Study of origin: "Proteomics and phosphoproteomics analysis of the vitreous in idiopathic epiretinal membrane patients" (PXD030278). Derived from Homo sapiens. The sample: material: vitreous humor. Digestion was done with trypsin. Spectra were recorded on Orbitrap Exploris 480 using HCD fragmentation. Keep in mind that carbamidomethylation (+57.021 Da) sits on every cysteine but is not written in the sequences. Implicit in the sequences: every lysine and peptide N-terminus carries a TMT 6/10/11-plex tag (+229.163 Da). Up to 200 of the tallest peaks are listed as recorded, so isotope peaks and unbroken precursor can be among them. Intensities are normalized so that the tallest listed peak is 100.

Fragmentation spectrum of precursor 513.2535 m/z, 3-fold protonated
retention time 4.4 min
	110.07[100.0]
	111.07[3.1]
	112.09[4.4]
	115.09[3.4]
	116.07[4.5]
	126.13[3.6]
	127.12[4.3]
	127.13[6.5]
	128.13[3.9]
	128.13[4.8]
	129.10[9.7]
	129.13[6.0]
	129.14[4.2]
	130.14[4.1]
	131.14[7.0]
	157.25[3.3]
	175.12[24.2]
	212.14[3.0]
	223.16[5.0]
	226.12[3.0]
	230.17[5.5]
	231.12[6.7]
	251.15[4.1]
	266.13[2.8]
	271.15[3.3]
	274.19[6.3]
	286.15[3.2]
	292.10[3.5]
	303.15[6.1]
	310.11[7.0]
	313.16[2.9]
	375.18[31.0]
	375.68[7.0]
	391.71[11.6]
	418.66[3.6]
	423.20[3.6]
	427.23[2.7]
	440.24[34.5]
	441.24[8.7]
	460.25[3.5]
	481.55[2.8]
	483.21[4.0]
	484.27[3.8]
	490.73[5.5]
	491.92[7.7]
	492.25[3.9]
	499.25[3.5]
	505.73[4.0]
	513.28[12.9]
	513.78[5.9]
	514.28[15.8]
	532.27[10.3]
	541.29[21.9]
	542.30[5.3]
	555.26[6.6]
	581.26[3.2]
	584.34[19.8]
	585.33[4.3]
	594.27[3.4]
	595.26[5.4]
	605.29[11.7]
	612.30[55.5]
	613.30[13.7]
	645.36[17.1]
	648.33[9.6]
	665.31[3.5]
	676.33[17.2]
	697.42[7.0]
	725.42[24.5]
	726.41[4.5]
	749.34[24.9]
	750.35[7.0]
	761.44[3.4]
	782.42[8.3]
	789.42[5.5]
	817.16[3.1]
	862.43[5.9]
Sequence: M(ox)GNGALHGDHQR
How sure: 0.99
Calculated monoisotopic mass: 1536.7418 Da; Mass error: -2.1 ppm; Explained intensity: 61%; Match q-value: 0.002; Taxon: Homo sapiens; Measured neutral mass: 1536.739 Da
Peak identities: 110.07: immonium H, 111.07: immonium H 13C, 112.09: immonium R-NH3, 126.13: reporter, 127.12: reporter, 127.13: reporter, 128.13: reporter, 128.13: reporter, 129.13: reporter, 129.14: reporter, 130.14: reporter, 131.14: reporter, 175.12: y1, 223.16: internal LH-CO, 230.17: whole tag, 251.15: internal LH, 286.15: y2-NH3, 310.11: internal HGD, 375.18: y6^2+, 375.68: y6^2+ 13C, 423.20: y3-NH3, 440.24: y3, 441.24: y3 13C, 484.27: b3-CH4SO, 491.92: prec-CH4SO^3+, 492.25: prec-CH4SO^3+ 13C, 541.29: b4-CH4SO, 542.30: b4-CH4SO 13C, 555.26: y4, 594.27: y5-H2O, 595.26: y5-NH3, 605.29: b4, 648.33: a5, 676.33: b5, 725.42: b6-CH4SO, 749.34: y6, 750.35: y6 13C, 789.42: b6, 862.43: y7